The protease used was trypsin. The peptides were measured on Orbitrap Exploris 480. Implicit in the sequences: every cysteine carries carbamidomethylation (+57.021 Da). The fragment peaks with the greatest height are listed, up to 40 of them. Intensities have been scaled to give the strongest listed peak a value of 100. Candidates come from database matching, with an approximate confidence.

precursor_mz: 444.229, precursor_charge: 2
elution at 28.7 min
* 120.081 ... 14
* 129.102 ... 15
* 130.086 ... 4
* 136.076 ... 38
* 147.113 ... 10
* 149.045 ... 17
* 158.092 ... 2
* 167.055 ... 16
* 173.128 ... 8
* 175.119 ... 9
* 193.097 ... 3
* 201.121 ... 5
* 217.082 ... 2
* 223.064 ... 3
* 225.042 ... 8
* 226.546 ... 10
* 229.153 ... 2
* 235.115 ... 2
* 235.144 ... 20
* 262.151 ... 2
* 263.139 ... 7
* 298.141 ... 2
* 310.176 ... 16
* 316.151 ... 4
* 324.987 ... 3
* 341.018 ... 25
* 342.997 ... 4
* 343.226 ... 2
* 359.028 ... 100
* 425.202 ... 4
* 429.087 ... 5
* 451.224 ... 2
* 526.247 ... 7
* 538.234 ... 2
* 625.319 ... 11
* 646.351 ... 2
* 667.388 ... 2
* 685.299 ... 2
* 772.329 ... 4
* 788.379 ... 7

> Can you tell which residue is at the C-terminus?
K (lysine).

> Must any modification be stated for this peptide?
No, nothing to report.

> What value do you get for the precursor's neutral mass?
Subtract 1.00728 from the m/z and multiply the result by 2: 886.443 Da.

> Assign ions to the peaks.
147.11 (y1), 310.18 (y2), 425.20 (y3), 526.25 (y4), 625.32 (y5), 788.38 (y6), 263.14 (b2), 129.10 (y1-H2O), 130.09 (y1-NH3), 235.14 (a2), 298.14 (internal VTD-H2O), 316.15 (internal VTD), 136.08 (Y immonium)

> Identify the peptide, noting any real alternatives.
VYVTDYK
Posterior probability: 0.99
Close rivals: -

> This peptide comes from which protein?
Carboxypeptidase regulatory-like domain-containing protein (CBS1_04235, A0ABX5QRC4), residues 305 to 311.